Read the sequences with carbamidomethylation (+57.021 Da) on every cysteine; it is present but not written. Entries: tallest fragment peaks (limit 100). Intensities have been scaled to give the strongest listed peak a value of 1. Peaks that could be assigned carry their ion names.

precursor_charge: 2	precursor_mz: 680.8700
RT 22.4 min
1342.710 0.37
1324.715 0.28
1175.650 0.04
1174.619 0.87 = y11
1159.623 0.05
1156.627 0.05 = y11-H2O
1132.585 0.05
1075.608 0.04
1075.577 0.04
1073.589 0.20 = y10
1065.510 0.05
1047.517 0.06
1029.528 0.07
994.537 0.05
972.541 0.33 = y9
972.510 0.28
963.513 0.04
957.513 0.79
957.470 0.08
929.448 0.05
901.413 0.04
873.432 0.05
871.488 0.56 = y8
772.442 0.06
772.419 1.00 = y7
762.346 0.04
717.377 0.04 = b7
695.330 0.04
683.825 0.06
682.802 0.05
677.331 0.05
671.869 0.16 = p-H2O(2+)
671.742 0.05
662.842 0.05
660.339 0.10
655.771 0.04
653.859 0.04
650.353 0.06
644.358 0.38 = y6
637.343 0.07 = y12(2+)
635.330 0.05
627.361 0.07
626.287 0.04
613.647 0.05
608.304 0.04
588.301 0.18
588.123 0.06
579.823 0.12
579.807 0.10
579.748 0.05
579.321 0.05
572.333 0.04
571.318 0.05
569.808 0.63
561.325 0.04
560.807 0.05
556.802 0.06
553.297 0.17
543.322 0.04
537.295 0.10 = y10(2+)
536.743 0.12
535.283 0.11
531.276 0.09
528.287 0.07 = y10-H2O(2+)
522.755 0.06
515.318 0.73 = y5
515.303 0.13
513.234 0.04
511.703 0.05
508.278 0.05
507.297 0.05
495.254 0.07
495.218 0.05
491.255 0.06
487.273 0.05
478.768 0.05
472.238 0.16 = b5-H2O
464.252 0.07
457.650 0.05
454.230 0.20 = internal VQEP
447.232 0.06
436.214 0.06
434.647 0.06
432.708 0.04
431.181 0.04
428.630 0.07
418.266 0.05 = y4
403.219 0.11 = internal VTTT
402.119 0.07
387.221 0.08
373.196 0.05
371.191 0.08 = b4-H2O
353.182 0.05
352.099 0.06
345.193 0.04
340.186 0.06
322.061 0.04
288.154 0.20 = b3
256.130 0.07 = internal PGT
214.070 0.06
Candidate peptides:
1. SVTTTVQEPGTIK [99%]
Molecular formula: C58H101N15O22; Calculated monoisotopic mass: 1359.7246 Da; Cleavages seen: 9 of 12; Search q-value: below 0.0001; Source protein: Flagellar M-ring protein (fliF, Q04954); Residues: 318-330; Protein's organism: Caulobacter vibrioides; Measured neutral mass: 1359.725 Da; Order not shown by the fragments: G10-K13

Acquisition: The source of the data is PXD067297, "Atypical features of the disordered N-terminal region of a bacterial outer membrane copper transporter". The origin of the sample is Caulobacter vibrioides NA1000. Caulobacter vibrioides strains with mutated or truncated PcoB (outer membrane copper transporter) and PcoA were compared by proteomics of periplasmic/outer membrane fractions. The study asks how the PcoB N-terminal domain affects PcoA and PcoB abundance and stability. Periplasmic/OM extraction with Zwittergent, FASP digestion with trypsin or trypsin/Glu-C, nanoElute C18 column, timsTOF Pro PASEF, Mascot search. Experimental condition: strain: NA1000; medium: PYE. Protease used: trypsin. The experiment used timsTOF Pro as its mass spectrometer.